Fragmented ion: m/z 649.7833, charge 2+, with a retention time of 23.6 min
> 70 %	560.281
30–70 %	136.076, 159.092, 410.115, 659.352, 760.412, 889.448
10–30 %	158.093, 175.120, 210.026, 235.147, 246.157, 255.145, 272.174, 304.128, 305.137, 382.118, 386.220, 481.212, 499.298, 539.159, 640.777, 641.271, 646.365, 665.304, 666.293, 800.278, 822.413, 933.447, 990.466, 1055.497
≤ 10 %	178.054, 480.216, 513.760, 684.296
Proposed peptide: C[Pyro-carbamidomethyl]EHENFINPR
Assignment confidence: likely, 75%
Ion assignments:
158.093 → y1-NH3
175.120 → y1
255.145 → y2-NH3
272.174 → y2
382.118 → a3
386.220 → y3
410.115 → b3
499.298 → y4
513.760 → y8++
539.159 → b4
640.777 → parent-H2O++
641.271 → parent-NH3++
646.365 → y5
760.412 → y6
800.278 → b6
889.448 → y7

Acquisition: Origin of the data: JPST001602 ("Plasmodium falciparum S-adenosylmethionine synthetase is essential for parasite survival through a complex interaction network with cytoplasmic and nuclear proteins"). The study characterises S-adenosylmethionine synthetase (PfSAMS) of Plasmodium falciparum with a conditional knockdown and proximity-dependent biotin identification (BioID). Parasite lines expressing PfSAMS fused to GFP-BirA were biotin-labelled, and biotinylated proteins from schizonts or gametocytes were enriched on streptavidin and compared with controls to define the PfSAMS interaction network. Recorded for this sample: organism: Plasmodium falciparum; strain: NF54; extract: streptavidin pull-down of biotinylated proteins; method: nanoLC-MS/MS Orbitrap Exploris 480 DDA positive mode. Enzymatic digestion was performed using trypsin. The spectra were recorded with HCD fragmentation.